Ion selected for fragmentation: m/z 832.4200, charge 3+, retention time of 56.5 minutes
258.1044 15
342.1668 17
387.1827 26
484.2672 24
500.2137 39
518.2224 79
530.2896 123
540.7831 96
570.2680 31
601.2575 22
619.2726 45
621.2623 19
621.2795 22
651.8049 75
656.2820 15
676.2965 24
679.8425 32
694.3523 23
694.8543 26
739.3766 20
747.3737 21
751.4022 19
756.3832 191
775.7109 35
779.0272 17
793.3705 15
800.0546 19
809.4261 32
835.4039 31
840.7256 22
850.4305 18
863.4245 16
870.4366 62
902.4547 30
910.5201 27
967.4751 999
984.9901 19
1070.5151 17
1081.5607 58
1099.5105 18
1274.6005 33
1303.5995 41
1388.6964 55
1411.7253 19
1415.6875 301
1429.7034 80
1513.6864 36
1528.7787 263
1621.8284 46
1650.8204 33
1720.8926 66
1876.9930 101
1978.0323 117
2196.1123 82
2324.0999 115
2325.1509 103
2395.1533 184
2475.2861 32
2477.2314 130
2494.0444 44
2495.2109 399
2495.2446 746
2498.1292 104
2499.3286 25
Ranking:
1) VAESMTGVVQHYIIPNPEPGTQK (99%)
Modified residues: none; Calculated mass: 2494.2526 Da; Share of listed intensity explained: 65%; Cleavages seen: 16 of 22; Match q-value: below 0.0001
Peak assignments:
387.18  b4
500.21  b5-H2O
518.22  b5
530.29  y5
540.78  y10^2+
570.27  b11^2+
601.26  b6-H2O
619.27  b6
651.80  b12^2+
676.30  b7
747.37  y13^2+
756.38  y7
870.44  y8
967.48  y9
1415.69  b13
1528.78  b14
1621.83  y14
1720.89  y15
1876.99  y17
1978.03  y18
2196.11  y20
2325.15  y21
2495.24  precursor

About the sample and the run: Cleavage enzyme: trypsin.